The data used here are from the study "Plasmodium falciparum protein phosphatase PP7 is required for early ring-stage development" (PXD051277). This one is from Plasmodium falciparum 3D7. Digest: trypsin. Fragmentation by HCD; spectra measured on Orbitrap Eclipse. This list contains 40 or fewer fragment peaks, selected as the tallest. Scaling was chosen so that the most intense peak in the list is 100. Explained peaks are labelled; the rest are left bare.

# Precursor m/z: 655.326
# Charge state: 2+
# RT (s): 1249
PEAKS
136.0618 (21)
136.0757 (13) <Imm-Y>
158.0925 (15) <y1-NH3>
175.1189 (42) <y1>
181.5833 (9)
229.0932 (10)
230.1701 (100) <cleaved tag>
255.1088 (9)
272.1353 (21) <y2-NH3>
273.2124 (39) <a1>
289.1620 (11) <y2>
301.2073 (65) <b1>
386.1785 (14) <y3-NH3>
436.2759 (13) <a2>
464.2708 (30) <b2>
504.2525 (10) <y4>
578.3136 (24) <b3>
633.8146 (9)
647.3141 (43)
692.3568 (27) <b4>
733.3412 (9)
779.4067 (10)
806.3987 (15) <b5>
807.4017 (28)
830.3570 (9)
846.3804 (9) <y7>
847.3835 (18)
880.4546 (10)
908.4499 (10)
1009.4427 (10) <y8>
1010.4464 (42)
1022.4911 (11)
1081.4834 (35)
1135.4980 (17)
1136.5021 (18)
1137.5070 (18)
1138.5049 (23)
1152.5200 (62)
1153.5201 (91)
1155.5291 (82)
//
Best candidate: [TMT6plex]-AYNNNTNNR
Certainty: 0.99
PTMs: a TMT 6/10/11-plex tag on the N-terminus | Elemental formula: C50[13C]4H85N18[15N]O19 | Monoisotopic mass: 1308.6374 Da | Share of listed intensity explained: 43% | Backbone bonds with an ion: 7 of 8 | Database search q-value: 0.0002 | Source protein: Uncharacterized protein (PF3D7_1115800, Q8IIK7) | Location: 16-24 | Species: Plasmodium falciparum | Precursor neutral mass: 1308.637 Da | Order taken from the database: T6-N7